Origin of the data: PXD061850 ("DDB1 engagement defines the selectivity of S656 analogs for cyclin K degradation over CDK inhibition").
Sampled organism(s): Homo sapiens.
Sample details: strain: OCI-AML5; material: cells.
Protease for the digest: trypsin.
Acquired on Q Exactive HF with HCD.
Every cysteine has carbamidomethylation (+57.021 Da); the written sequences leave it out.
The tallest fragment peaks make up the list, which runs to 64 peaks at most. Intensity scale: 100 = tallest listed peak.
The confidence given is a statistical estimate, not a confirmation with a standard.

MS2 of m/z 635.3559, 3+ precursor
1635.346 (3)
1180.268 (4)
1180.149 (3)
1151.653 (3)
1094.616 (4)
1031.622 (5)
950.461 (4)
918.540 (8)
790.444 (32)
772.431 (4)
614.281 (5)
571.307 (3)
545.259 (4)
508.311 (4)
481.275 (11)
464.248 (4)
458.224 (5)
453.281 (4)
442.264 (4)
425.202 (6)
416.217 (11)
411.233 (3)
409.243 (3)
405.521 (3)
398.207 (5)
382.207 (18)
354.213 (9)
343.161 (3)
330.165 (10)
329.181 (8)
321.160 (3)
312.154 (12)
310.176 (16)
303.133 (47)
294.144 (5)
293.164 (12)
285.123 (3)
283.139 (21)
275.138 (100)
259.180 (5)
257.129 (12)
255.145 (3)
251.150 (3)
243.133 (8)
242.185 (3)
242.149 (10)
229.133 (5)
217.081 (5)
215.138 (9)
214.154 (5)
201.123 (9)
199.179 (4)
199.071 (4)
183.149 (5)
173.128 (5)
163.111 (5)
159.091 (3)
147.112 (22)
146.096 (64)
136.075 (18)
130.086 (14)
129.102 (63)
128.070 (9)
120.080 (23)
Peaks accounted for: {"120.080": "F immonium", "128.070": "a1", "129.102": "y1-H2O", "130.086": "y1-NH3", "136.075": "Y immonium", "147.112": "y1", "173.128": "internal-SL-CO", "199.071": "internal-ES-H2O", "201.123": "internal-SL", "214.154": "internal-LQ-CO", "215.138": "internal-IE-CO", "217.081": "internal-ES", "242.149": "internal-LQ", "242.185": "internal-LK", "243.133": "internal-IE", "275.138": "a2", "283.139": "internal-PGQ", "285.123": "b2-H2O", "303.133": "b2", "310.176": "y2", "312.154": "internal-IES-H2O", "329.181": "internal-SLQ", "330.165": "internal-IES", "382.207": "internal-PGQV", "398.207": "b3-H2O", "409.243": "y3", "411.233": "internal-KPGQ", "416.217": "b3", "442.264": "internal-SLQL", "458.224": "internal-ESLQ", "481.275": "internal-PGQVV", "508.311": "y4", "545.259": "b4", "614.281": "b5-H2O", "790.444": "y7", "918.540": "y8", "1031.622": "y9"}
Candidates: {"[Delta:H(2)C(2)]-EFIESLQLKPGQVVYK": "probable"}
Calculated mass: 1903.0455 Da | Explained intensity: 74% | Cleavages seen: 10 of 15 | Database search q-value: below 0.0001 | Species: Homo sapiens